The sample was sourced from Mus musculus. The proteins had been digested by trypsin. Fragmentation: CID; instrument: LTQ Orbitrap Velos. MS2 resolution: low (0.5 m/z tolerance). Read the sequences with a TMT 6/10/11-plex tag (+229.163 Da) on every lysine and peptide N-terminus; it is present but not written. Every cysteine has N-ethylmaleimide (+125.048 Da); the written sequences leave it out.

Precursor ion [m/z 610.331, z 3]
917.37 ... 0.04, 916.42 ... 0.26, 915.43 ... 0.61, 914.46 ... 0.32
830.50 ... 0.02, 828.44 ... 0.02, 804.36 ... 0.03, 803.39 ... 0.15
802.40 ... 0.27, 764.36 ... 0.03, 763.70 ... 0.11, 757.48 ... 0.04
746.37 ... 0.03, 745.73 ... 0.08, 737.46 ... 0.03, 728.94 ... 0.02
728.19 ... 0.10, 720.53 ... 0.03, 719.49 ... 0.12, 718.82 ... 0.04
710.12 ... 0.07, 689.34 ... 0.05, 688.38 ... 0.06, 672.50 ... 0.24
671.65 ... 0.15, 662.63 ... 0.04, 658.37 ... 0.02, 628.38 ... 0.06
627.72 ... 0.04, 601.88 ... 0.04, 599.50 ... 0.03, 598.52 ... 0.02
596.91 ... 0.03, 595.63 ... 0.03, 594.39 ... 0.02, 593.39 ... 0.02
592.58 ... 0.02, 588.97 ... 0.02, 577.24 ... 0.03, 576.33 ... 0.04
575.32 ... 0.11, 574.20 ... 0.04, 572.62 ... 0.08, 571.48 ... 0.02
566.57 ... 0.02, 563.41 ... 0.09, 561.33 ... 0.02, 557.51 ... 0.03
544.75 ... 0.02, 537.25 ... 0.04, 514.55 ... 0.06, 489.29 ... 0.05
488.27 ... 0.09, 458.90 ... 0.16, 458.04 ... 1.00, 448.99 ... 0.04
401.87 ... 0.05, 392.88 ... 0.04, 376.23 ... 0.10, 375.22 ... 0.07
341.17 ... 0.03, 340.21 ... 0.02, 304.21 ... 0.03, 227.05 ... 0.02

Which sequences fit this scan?
SCGSLLPELSLAER
Reliability: 0.99

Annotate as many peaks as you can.
y8^2 (458.04), b6 (915.43), y8 (914.46), b5 (802.40), b6 isotope (916.42), b10^2 (671.65), b5 isotope (803.39), b12^2 (763.70), y5 (575.32), b11^2 (728.19), y4 (488.27), y3 (375.22), y6 (688.38), y5 isotope (576.33), y2 (304.21)

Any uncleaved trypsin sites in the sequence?
There are none.

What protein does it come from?
Leucine-rich PPR motif-containing protein, mitochondrial (Lrpprc, Q6PB66), residues 128 to 141.

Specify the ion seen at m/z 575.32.
What appears at m/z 575.32 is y5, namely the last 5 residues (SLAER), charge 1+.